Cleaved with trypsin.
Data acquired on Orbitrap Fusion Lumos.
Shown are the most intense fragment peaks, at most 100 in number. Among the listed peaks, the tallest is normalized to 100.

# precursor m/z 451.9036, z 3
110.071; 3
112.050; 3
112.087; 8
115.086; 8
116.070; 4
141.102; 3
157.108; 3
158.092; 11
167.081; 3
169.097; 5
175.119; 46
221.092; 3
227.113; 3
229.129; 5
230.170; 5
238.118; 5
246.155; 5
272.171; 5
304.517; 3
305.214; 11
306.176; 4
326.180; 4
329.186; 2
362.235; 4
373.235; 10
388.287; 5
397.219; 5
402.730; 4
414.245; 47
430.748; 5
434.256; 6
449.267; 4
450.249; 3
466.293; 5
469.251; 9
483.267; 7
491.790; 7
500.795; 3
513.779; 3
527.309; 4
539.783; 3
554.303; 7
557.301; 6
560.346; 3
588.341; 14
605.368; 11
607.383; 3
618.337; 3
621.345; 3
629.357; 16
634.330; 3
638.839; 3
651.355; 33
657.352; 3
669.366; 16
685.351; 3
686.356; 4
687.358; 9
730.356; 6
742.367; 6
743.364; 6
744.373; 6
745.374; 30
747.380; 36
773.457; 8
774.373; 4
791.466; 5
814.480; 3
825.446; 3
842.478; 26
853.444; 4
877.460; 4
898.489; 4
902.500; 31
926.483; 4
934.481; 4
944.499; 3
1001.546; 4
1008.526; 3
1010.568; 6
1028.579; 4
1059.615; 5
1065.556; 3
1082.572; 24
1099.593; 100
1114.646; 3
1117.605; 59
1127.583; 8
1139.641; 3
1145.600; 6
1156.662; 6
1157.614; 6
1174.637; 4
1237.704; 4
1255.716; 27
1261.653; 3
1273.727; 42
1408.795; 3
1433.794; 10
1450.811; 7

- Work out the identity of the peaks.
  414.245 -> y4; 175.119 -> y1; 651.355 -> y7-H3PO4; 842.478 -> b6-H3PO4; 588.341 -> b3-NH3; 305.214 -> whole tag; 605.368 -> b3; 158.092 -> y1-NH3; 112.087 -> imm(R-NH3); 773.457 -> b5; 483.267 -> y5-H3PO4; 554.303 -> y6-H3PO4; 1010.568 -> b8-H3PO4; 229.129 -> y2-NH3; 397.219 -> y4-NH3; 246.155 -> y2; 362.235 -> b1; 449.267 -> b2; 326.180 -> y7-H3PO4²⁺; 157.108 -> y1-H2O

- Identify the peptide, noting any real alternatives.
  (tmtpro)-GSRPAS(ph)PAAR, confident, 99%

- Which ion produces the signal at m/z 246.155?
  The m/z 246.155 peak is y2, meaning the last 2 residues (AR), charge 1+.

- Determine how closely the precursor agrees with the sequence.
  Against the calculated m/z of 451.9035, the error is +0.2 ppm.

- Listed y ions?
  y1, y2 and y4.